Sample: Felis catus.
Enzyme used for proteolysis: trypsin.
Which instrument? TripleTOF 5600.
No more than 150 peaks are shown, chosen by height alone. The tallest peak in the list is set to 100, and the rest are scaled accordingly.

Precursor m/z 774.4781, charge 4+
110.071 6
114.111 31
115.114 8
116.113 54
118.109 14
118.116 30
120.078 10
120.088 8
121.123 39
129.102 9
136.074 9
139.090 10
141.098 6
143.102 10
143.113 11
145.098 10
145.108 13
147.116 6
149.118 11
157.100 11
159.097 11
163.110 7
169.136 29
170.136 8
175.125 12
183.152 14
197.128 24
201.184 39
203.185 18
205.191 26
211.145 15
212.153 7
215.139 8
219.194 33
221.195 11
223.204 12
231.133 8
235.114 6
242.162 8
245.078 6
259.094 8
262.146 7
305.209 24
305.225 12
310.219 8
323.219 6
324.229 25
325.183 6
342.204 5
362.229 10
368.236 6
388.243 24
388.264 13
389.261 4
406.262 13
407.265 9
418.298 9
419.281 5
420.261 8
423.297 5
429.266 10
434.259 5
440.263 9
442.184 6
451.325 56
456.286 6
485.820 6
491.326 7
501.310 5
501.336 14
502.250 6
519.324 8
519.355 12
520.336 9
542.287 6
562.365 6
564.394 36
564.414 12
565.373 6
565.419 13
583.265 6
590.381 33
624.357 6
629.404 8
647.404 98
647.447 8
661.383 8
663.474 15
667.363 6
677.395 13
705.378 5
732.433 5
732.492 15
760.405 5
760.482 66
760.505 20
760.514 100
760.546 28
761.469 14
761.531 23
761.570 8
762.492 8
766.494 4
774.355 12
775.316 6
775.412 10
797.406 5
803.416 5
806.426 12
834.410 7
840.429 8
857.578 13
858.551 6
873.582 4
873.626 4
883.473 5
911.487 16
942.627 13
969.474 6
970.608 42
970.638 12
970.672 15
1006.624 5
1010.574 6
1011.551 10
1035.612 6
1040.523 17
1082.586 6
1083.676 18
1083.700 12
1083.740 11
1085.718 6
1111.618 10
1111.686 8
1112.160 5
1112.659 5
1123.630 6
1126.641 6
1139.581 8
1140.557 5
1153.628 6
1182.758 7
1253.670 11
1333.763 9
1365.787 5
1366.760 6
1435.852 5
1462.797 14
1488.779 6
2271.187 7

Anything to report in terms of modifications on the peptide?
Yes, an iTRAQ 8-plex tag on the N-terminus, an iTRAQ 8-plex tag on K12 and an iTRAQ 8-plex tag on K20.

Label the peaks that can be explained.
m/z 114.111: tag reporter
m/z 115.114: tag reporter
m/z 116.113: tag reporter
m/z 118.109: tag reporter
m/z 118.116: tag reporter
m/z 121.123: tag reporter
m/z 136.074: imm Y
m/z 324.229: int(LPL)
m/z 406.262: b1
m/z 423.297: int(PLLV)
m/z 451.325: y1
m/z 501.336: b2-H2O
m/z 564.394: y2
m/z 590.381: b3
m/z 629.404: b4-H2O
m/z 647.404: b4
m/z 663.474: y3
m/z 732.492: a5
m/z 760.482: b5
m/z 760.514: y4
m/z 942.627: a7
m/z 970.638: b7
m/z 1083.700: b8
m/z 1182.758: b9

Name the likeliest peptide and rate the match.
[+304.2054]-TLAGLPLLVAYK[+304.2054]EDEIPVLK[+304.2054] (confident, 99%)

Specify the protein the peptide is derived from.
Eukaryotic translation initiation factor 5B (EIF5B, A0ABI7W3M4), residues 940 to 959.